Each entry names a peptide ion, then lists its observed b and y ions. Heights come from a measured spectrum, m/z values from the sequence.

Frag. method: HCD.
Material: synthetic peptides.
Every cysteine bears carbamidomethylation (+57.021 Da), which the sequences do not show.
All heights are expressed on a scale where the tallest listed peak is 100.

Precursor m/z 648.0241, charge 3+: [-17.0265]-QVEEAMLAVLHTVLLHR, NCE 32
BEGIN PEAKS
175.119: 21.0 y1
211.108: 40.0 b2
312.178: 5.0 y2
340.150: 40.0 b3
425.262: 13.0 y3
438.264: 40.0 y7++
469.193: 49.0 b4
494.806: 26.0 y8++
538.346: 27.0 y4
540.230: 52.0 b5
544.340: 34.0 y9++
579.859: 86.0 y10++
636.401: 100.0 y11++
637.414: 31.0 y5
671.271: 9.0 b6
701.921: 85.0 y12++
737.440: 84.0 y13++
738.462: 74.0 y6
801.961: 37.0 y14++
866.482: 8.0 y15++
875.521: 66.0 y7
988.605: 44.0 y8
1087.673: 14.0 y9
1158.711: 14.0 y10
END PEAKS

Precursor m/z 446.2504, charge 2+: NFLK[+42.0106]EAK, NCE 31
BEGIN PEAKS
147.113: 16.0 y1
218.150: 23.0 y2
262.119: 15.0 b2
315.695: 5.0 y5++
347.193: 17.0 y3
375.203: 7.0 b3
389.229: 8.0 y6++
517.298: 81.0 y4
630.382: 100.0 y5
777.451: 13.0 y6
END PEAKS

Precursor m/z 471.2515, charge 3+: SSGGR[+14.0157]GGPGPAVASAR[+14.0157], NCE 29
BEGIN PEAKS
175.071: 8.0 b2
189.135: 9.0 y1
259.158: 2.0 y5++
260.172: 3.0 y2
335.667: 2.0 b8++
343.203: 30.0 y7++
347.204: 30.0 y3
364.178: 8.0 b9++
412.704: 19.0 b10++
418.241: 100.0 y4
420.240: 3.0 y9++
448.223: 26.0 b11++
497.757: 5.0 b12++
517.309: 88.0 y5
573.274: 18.0 b7
588.346: 52.0 y6
590.831: 6.0 y13++
619.342: 87.0 y14++
662.858: 25.0 y15++
685.399: 21.0 y7
727.348: 90.0 b9
742.421: 18.0 y8
895.438: 29.0 b11
END PEAKS

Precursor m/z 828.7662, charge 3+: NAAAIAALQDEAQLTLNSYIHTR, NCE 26
BEGIN PEAKS
175.119: 4.0 y1
186.087: 20.0 b2
257.124: 28.0 b3
276.167: 4.0 y2
328.162: 39.0 b4
413.226: 12.0 y3
441.246: 10.0 b5
512.283: 8.0 b6
526.310: 4.0 y4
583.320: 3.0 b7
689.373: 3.0 y5
708.883: 3.0 y12++
776.405: 3.0 y6
830.918: 11.0 y14++
890.448: 9.0 y7
894.947: 19.0 y15++
951.489: 36.0 y16++
987.008: 61.0 y17++
1003.532: 9.0 y8
1022.527: 100.0 y18++
1079.069: 46.0 y19++
1104.580: 17.0 y9
1114.587: 49.0 y20++
1150.106: 28.0 y21++
1217.664: 8.0 y10
1345.722: 4.0 y11
1660.829: 4.0 y14
END PEAKS

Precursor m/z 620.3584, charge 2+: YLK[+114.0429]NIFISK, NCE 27
BEGIN PEAKS
147.113: 12.0 y1
234.145: 54.0 y2
277.155: 22.0 b2
347.229: 18.0 y3
482.285: 31.0 y7++
494.297: 28.0 y4
519.293: 30.0 b3
538.827: 42.0 y8++
607.381: 12.0 y5
633.336: 4.0 b4
721.424: 52.0 y6
746.420: 15.0 b5
893.488: 16.0 b6
963.562: 100.0 y7
1006.572: 20.0 b7
1076.646: 12.0 y8
1093.604: 5.0 b8
END PEAKS

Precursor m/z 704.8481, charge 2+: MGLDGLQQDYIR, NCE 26
BEGIN PEAKS
175.119: 21.0 y1
189.069: 37.0 b2
288.203: 12.0 y2
302.153: 23.0 b3
411.709: 2.0 y6++
417.180: 43.0 b4
451.266: 20.0 y3
468.251: 2.0 y7++
474.202: 13.0 b5
496.762: 1.0 y8++
554.275: 10.0 y9++
566.293: 26.0 y4
587.286: 15.0 b6
610.817: 22.0 y10++
639.328: 17.0 y11++
694.352: 54.0 y5
715.344: 8.0 b7
822.410: 100.0 y6
843.403: 4.0 b8
935.495: 21.0 y7
958.430: 5.0 b9
992.516: 77.0 y8
1107.543: 73.0 y9
1121.493: 3.0 b10
1220.627: 7.0 y10
1234.577: 4.0 b11
1277.648: 16.0 y11
END PEAKS